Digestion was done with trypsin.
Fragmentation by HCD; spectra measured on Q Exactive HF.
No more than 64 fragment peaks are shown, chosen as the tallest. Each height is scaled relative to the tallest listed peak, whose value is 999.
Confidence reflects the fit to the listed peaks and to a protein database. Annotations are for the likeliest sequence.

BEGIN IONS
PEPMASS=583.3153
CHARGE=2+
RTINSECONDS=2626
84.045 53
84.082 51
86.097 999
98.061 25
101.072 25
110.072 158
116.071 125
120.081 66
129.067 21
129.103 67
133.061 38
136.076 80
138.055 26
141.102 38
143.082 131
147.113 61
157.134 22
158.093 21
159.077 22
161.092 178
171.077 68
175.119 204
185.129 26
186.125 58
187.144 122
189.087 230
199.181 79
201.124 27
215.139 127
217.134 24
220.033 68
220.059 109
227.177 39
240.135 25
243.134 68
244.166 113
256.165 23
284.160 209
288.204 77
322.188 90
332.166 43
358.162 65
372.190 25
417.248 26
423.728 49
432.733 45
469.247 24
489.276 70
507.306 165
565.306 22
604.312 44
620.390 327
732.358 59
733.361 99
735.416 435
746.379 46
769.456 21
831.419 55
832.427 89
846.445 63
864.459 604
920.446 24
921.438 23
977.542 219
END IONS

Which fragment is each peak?
immonium L/I at 86.097, y6 at 864.459, y5 at 735.416, y4 at 620.390, b2 at 189.087, y7 at 977.542, b3-H2O at 284.160, y1 at 175.119, a2 at 161.092, y3 at 507.306, int(TI) at 215.139, int(TI-CO) at 187.144, y2 at 322.188, y7^2+ at 489.276, b2-H2O at 171.077, int(IE) at 243.134, immonium F at 120.081, int(IED) at 358.162, y6-H2O at 846.445, immonium E-H2O at 84.045, y6-H2O^2+ at 423.728, y6^2+ at 432.733, y1-NH3 at 158.093

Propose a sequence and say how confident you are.
- STIEDIK[Carbamidomethyl]FR (0.90)

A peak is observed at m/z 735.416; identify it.
Ion y5 is the peak at m/z 735.416: the last 5 residues (DIKFR), charge 1+.

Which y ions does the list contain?
y1, y2, y3, y4, y5, y6 and y7.